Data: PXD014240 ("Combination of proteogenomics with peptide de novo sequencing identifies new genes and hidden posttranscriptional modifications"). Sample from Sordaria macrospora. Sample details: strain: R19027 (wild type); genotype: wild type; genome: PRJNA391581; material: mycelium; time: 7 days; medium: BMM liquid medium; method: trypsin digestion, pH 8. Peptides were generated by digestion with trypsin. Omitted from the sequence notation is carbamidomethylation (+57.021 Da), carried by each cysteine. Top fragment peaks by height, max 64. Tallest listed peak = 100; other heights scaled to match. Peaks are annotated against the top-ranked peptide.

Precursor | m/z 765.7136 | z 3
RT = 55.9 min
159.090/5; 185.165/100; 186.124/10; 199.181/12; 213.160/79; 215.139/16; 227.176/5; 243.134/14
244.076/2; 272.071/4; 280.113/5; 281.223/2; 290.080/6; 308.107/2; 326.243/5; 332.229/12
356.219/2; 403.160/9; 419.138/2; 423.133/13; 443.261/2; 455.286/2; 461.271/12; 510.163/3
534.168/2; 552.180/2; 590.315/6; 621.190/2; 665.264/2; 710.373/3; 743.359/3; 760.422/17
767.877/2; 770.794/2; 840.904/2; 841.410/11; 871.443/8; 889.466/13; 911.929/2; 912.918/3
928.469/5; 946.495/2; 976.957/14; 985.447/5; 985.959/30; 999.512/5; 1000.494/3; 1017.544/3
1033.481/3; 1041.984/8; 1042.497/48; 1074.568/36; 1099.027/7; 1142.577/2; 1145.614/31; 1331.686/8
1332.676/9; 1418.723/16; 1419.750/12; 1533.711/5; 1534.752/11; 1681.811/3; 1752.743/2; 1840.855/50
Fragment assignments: y3 332.229, y4 461.271, y5 590.315, y7 760.422, y8 889.466, y9 1017.544, y10 1074.568, y11 1145.614, y12 1331.686, y13 1418.723, y15++ 840.904, y16 1840.855, y17++ 985.447, y18++ 1041.984, b2 213.160, b3 326.243, b4 455.286, y4-H2O 443.261, y8-H2O 871.443, y16-H2O++ 911.929, y18-NH3++ 1033.481, a2 185.165, int. GK 186.124, int. LL-CO 199.181, int. LE-CO 215.139, int. LL 227.176, int. LE 243.134, int. EC-H2O 272.071, int. CF-CO 280.113, int. EC 290.080, int. CF 308.107, int. LLE 356.219, int. CFD 423.133, int. CFDS 510.163, imm W 159.090
Proposed sequence: VLLECFDSWAGKEGLEEGKK
Confidence in the match: 0.99
Competing matches: -
Theoretical neutral mass: 2294.1253 Da
Intensity explained: 72%
Cleavages seen: 14 of 19
Source protein: 7alpha-cephem-methoxylase P8 chain (SMACR_02342, A0A8S8ZXA4)
Taxon: Sordaria macrospora
Neutral mass: 2294.119 Da